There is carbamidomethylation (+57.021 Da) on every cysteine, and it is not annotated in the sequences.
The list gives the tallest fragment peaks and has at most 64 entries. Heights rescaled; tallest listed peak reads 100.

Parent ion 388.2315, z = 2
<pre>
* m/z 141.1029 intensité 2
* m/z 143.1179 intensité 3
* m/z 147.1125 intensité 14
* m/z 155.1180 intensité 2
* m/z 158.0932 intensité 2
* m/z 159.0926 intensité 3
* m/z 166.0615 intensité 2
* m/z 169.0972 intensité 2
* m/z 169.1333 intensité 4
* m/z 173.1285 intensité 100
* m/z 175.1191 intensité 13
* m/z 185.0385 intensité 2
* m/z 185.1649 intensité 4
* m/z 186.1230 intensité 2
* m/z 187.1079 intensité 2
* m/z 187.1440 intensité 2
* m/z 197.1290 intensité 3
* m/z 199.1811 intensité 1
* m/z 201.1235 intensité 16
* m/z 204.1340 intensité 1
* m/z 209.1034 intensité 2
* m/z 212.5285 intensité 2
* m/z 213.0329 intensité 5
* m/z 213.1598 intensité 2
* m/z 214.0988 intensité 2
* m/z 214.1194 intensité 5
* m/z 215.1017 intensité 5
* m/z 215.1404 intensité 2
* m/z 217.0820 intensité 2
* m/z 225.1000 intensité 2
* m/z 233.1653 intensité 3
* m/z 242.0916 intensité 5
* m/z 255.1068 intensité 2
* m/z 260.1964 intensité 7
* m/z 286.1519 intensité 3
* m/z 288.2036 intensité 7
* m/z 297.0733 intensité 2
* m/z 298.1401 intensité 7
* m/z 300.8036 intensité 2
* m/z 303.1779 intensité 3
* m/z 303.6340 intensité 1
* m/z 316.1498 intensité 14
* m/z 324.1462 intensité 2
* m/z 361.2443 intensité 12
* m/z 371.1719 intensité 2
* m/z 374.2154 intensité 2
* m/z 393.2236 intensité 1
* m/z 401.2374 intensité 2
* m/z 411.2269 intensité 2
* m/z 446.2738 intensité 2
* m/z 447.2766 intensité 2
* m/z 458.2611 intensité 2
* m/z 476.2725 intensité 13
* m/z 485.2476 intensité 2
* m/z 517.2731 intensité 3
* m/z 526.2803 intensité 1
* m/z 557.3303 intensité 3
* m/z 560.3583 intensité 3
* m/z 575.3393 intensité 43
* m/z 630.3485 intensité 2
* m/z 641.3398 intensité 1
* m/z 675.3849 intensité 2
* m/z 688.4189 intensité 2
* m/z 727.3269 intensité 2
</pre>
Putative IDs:
  SLVDTLK (prob. 0.98)
Calculated mass: 774.4487 Da | Error: -0.4 ppm | Share of listed intensity explained: 69%
Interpreted peaks:
| m/z | ion |
|---|---|
| 147.1125 | y1+ |
| 173.1285 | a2+ |
| 185.1649 | internal LV-CO |
| 187.1079 | internal VD-CO |
| 187.1440 | internal TL-CO |
| 197.1290 | internal TL-H2O |
| 201.1235 | b2+ |
| 213.1598 | internal LV |
| 215.1017 | internal VD |
| 215.1404 | internal TL |
| 217.0820 | internal DT |
| 260.1964 | y2+ |
| 298.1401 | internal VDT-H2O |
| 316.1498 | internal VDT |
| 361.2443 | y3+ |
| 458.2611 | y4-H2O+ |
| 476.2725 | y4+ |
| 557.3303 | y5-H2O+ |
| 575.3393 | y5+ |
| 688.4189 | y6+ |

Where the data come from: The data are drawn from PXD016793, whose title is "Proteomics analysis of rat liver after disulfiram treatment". The sample was obtained from Rattus norvegicus. The study asks how long-term dietary disulfiram changes the liver proteome in relation to its anti-obesity effects. Male Sprague-Dawley rats were fed standard diet alone or supplemented with a low or high dose of disulfiram for 12 weeks (8 per group). Livers were analysed by label-free proteomics. Enzyme: trypsin. Spectra from Q Exactive, fragmentation method HCD.